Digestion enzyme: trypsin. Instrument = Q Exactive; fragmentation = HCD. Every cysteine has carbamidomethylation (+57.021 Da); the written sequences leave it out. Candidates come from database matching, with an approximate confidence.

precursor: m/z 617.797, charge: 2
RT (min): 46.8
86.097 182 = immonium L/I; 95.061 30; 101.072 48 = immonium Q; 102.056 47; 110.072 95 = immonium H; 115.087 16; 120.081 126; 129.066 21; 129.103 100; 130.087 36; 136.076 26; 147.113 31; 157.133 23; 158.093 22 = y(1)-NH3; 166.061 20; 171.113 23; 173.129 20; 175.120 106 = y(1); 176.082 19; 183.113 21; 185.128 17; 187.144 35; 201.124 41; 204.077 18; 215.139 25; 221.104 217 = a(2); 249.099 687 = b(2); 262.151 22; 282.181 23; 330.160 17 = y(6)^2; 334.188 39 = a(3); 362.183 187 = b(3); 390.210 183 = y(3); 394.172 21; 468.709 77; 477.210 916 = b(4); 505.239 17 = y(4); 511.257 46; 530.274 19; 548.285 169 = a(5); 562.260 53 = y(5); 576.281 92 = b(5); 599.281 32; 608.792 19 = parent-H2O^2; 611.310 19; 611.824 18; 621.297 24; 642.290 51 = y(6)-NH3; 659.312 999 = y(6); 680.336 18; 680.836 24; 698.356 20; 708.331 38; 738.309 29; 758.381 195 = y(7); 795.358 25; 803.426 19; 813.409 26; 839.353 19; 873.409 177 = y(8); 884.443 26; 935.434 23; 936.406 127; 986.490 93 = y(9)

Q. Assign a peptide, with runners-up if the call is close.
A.
1. (pyro)-QHLDVPGDSQR (0.99)

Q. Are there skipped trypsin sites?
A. No site was missed.

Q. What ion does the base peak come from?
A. m/z 659.312 is labelled y(6), which refers to the last 6 residues (PGDSQR), charge 1+.

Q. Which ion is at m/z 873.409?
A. The m/z 873.409 peak is y(8), meaning the last 8 residues (DVPGDSQR), charge 1+.

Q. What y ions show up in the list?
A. y1, y3, y4, y5, y6, y7, y8 and y9.